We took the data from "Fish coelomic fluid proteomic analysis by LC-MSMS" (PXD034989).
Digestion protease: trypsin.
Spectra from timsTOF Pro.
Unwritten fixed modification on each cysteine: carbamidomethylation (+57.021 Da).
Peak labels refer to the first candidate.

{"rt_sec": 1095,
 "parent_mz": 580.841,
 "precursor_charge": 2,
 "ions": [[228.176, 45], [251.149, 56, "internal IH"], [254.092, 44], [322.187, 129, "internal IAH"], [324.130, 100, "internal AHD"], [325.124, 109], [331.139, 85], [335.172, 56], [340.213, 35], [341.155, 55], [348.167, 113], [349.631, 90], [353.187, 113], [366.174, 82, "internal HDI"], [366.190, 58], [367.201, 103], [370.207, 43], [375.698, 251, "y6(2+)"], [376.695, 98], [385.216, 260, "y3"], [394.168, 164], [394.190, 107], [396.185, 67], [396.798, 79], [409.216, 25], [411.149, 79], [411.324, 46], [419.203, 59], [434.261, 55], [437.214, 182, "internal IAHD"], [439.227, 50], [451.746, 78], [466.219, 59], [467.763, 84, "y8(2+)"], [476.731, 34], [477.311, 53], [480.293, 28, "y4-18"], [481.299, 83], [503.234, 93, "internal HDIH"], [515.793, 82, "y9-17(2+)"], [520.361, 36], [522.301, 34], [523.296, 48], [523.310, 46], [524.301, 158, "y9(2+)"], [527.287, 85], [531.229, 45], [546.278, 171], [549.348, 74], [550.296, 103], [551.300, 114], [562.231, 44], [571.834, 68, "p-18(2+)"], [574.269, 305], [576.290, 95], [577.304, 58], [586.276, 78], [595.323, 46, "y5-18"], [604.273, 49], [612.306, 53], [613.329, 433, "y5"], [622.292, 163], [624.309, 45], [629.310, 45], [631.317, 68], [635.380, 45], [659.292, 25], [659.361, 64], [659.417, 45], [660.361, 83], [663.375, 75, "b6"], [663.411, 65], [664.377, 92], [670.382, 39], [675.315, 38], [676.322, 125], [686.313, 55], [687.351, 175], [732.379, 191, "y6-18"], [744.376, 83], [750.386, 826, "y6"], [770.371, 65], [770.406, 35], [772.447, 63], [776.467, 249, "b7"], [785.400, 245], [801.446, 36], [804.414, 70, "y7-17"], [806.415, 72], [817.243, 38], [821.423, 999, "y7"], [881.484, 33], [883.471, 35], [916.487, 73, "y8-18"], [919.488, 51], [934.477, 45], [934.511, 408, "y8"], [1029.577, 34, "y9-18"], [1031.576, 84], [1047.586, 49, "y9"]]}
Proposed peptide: ILIAHDIHTK [70%]; LLIAHDIHTK [25%]
Precursor neutral mass: 1159.667 Da